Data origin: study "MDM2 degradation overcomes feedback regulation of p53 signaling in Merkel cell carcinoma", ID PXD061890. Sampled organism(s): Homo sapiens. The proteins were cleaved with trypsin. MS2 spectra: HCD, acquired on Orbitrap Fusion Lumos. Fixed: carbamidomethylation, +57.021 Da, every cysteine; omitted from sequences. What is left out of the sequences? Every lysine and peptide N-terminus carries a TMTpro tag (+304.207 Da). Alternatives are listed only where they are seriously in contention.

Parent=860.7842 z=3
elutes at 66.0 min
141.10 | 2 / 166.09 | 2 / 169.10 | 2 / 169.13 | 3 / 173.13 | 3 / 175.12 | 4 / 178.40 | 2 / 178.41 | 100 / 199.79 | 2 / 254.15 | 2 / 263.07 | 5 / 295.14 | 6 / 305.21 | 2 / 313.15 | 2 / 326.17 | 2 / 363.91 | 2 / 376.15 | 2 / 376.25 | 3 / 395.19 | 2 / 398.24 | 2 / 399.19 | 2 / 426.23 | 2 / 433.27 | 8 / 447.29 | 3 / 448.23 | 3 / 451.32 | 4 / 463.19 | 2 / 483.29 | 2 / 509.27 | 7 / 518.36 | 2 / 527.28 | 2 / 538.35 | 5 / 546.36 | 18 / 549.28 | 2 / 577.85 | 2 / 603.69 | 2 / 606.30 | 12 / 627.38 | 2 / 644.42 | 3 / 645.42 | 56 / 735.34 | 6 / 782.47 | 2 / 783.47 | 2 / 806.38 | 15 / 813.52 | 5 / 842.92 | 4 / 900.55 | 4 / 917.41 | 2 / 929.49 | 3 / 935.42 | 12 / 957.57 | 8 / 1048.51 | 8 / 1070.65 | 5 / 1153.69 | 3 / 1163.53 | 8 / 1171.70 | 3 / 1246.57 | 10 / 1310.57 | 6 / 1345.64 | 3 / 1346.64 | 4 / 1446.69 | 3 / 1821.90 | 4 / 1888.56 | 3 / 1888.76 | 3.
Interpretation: QLVPASGLTVM[Oxidation]DLEAEGTCLR (confidence 0.99)
Chemical formula: C103[13C]7H187N27[15N]2O37S2
Calculated monoisotopic mass: 2579.3260 Da
Precursor error: +1.9 ppm
Share of listed intensity explained: 58%
Backbone bonds with an ion: 18 of 20
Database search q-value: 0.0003
Observed mass: 2579.331 Da
Order taken from the database: P4-A5, C19-L20
Ion assignments:
ion	m/z
b3	645.42
b2	546.36
y7	806.38
y8	935.42
y5	606.30
y11-CH4SO	1246.57
y10	1163.53
y9	1048.51
b7	957.57
b1	433.27
y5-NH3²⁺	295.14
y6	735.34
y11	1310.57
b5	813.52
b8	1070.65
internal-M[Oxidation]D	263.07
y12-CH4SO iso1	1346.64
b6	900.55
y1	175.12
b9	1171.70
y12-CH4SO	1345.64
y3	448.23
y13-CH4SO	1446.69
b9-H2O	1153.69
internal-PA	169.10
internal-M[Oxidation]DL	376.15
y4	549.28
internal-PA-CO	141.10
a2	518.36
internal-PASGLT	527.28
y8-H2O	917.41
whole tag	305.21
internal-TVM[Oxidation]D	463.19
internal-PASG	313.15
internal-PASGL	426.23